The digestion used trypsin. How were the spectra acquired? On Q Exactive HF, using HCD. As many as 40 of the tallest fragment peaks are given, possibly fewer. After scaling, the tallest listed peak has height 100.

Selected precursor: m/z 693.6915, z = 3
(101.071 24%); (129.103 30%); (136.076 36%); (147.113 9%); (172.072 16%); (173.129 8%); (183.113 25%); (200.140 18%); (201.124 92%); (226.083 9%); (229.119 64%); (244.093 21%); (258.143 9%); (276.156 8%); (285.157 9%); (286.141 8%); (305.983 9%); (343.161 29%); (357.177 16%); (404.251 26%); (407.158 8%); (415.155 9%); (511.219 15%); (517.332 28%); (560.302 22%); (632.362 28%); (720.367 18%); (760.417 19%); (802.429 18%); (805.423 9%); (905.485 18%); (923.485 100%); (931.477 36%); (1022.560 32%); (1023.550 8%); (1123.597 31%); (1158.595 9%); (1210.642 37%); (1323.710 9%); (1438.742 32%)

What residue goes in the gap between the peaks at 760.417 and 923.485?
That is a gap of 163.068, so it matches tyrosine (Y) (residue mass 163.063).

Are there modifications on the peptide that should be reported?
Modifications to report: none.

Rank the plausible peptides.
IDQNGIDLSTVYQDIKEK, firm

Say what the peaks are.
147.113 is y1; 276.156 is y2; 404.251 is y3; 517.332 is y4; 632.362 is y5; 760.417 is y6; 923.485 is y7; 1022.560 is y8; 1123.597 is y9; 1210.642 is y10; 1323.710 is y11; 1438.742 is y12; 229.119 is b2; 357.177 is b3; 129.103 is y1-H2O; 258.143 is y2-H2O; 511.219 is b5-NH3; 201.124 is a2; 172.072 is internal-NG; 244.093 is internal-DQ; 285.157 is internal-NGI; 286.141 is internal-GID; 407.158 is internal-YQD; 415.155 is internal-DQNG; 101.071 is imm(Q); 136.076 is imm(Y)

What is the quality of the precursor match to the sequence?
Compared with the calculated m/z (693.6917), the error amounts to -0.2 ppm.